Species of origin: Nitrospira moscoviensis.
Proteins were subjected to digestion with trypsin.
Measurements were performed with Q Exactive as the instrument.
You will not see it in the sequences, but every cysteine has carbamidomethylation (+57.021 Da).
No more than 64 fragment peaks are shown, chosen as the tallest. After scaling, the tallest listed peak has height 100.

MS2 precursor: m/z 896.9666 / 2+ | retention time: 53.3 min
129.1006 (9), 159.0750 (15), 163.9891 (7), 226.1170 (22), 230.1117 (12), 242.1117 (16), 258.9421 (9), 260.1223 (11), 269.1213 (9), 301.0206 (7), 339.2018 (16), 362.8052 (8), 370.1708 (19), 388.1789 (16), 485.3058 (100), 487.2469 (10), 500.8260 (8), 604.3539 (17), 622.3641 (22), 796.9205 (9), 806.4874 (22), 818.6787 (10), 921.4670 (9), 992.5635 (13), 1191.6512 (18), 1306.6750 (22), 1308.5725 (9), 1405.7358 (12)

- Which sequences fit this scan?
  TGTQVDAQWAIHPQLK - confident

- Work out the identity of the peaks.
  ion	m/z
y1-H2O	129.1006
b2	159.0750
internal-PQ	226.1170
internal-TQ	230.1117
b3-H2O	242.1117
b3	260.1223
internal-PQL	339.2018
b4-H2O	370.1708
b4	388.1789
y4	485.3058
b5	487.2469
y5	622.3641
y7	806.4874
y8	992.5635
y10	1191.6512
y11	1306.6750
y12	1405.7358

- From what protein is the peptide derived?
  Uncharacterized protein (NITMOv2_0040, A0A0K2G6L0), residues 38 to 53.

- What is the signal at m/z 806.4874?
  m/z 806.4874 is y7: the last 7 residues (AIHPQLK), charge 1+.

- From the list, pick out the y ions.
  y4, y5, y7, y8, y10, y11 and y12.

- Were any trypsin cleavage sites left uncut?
  It has none.